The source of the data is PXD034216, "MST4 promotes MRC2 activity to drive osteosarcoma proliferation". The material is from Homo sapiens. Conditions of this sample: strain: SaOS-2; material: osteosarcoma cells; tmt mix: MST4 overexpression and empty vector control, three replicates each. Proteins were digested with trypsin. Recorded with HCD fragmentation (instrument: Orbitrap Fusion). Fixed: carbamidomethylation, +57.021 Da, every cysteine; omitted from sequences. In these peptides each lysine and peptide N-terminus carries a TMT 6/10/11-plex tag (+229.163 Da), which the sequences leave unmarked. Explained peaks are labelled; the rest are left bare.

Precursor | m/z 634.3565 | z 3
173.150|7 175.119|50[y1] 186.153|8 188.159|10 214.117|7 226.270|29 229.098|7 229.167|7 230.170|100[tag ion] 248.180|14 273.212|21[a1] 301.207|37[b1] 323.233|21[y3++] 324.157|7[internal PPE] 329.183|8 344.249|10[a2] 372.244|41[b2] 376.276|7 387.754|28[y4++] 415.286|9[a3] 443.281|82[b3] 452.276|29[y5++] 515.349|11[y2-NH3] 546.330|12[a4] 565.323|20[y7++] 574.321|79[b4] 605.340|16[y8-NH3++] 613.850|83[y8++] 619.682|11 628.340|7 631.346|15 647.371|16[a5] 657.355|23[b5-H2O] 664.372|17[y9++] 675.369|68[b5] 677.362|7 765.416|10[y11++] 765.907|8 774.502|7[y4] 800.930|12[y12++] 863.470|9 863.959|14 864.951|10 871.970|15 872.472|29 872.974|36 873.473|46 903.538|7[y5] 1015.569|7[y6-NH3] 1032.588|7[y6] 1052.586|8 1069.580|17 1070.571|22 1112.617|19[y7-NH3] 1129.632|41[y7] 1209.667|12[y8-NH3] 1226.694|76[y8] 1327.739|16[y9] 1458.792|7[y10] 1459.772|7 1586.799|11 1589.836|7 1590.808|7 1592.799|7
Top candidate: AAAMTPPEEELKR - 0.99
PTMs: only the fixed ones
Chemical formula: C77[13C]8H143N19[15N]2O25S
Monoisotopic mass: 1900.0494 Da
Precursor mass error: -0.9 ppm
Matched intensity: 71%
Bonds covered: 11 of 12
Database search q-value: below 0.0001
From protein: Rab3 GTPase-activating protein catalytic subunit (RAB3GAP1, Q15042)
Residues: 904-916
Stretches of unproven order: L11-K12